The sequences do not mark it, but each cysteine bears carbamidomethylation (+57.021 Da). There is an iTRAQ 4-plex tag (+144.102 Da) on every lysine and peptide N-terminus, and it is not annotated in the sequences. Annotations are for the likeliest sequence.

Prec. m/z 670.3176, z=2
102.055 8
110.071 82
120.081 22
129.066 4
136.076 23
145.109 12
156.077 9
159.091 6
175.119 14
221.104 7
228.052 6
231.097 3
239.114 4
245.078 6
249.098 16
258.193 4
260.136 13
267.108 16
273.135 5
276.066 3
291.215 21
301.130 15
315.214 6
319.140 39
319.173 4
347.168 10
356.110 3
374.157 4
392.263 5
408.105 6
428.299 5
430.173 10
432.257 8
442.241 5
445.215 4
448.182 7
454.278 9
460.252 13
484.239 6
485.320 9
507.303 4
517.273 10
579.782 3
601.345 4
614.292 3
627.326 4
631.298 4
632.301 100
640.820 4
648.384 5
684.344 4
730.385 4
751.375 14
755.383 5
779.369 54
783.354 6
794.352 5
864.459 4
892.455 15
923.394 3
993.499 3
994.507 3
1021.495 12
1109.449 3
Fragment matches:
y2	319.140
y3	448.182
b1	260.136
b2	347.168
b3	460.252
b4	517.273
b5	632.301
b6	779.369
b7	892.455
b8	1021.495
b9++	579.782
y2-H2O	301.130
y3-H2O	430.173
b3-H2O	442.241
b5-H2O	614.292
a2	319.173
a3	432.257
a6	751.375
a7	864.459
a8	993.499
int. EH-CO	239.114
int. EH-H2O	249.098
int. EH	267.108
imm(E)	102.055
imm(H)	110.071
imm(F)	120.081
imm(Y)	136.076
cleaved tag	145.109
a8 iso1	994.507
Likeliest peptide: DSLGDFIEHY (prob. 99%)
PTMs: only the fixed ones
Precursor error: -0.5 ppm
Matched intensity: 73%
Bond coverage: 9 of 9
From protein: Transcriptional regulator protein Pur-beta (Purb, O35295)
Position in protein: 97-106
Neutral mass: 1338.621 Da

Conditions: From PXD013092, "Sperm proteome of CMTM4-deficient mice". This sample is of Mus musculus origin. Digestion protease: trypsin. The instrument was Q Exactive.